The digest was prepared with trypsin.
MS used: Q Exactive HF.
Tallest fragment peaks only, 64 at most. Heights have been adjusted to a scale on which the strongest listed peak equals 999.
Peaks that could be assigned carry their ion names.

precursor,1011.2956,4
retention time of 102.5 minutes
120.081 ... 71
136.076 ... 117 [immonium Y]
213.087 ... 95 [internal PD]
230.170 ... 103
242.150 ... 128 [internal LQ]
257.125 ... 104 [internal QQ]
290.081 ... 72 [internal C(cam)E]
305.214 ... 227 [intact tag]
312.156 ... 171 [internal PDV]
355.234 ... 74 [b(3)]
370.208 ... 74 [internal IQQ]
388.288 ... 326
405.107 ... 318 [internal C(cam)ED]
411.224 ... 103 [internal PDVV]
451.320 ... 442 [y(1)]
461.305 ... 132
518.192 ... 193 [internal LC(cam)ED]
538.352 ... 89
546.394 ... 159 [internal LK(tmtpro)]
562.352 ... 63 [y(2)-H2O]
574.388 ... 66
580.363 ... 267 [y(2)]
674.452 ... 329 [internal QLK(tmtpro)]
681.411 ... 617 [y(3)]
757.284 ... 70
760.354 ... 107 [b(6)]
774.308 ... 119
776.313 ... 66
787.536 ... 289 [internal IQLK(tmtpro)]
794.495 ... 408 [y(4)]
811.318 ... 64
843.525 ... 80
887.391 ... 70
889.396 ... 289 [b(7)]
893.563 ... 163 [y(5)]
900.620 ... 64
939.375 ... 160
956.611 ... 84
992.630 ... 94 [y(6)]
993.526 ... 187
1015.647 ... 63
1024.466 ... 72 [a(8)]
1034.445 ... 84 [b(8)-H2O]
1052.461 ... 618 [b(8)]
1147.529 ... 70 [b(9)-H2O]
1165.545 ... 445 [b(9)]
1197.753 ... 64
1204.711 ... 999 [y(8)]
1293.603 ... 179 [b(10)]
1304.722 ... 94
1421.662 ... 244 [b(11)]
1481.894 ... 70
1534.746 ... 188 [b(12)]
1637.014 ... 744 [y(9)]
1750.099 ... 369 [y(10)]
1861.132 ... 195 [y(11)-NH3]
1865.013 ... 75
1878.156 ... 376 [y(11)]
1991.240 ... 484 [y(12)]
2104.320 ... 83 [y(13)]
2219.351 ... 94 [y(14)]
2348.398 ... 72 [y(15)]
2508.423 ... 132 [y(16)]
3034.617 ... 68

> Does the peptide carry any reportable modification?
Yes, as follows: oxidation on M4, carbamidomethylation on C13, a TMTpro tag on K20 and a TMTpro tag on K28.

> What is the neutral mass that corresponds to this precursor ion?
Computed: 4041.153 Da. Method: (m/z − 1.00728) × 4.

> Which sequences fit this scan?
ILQM(ox)EEEYIQQLC(cam)EDIIQLK(tmtpro)PDVVITEK(tmtpro) - secure

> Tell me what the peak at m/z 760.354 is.
The ion at m/z 760.354 is b(6), corresponding to the first 6 residues (ILQMEE), charge 1+.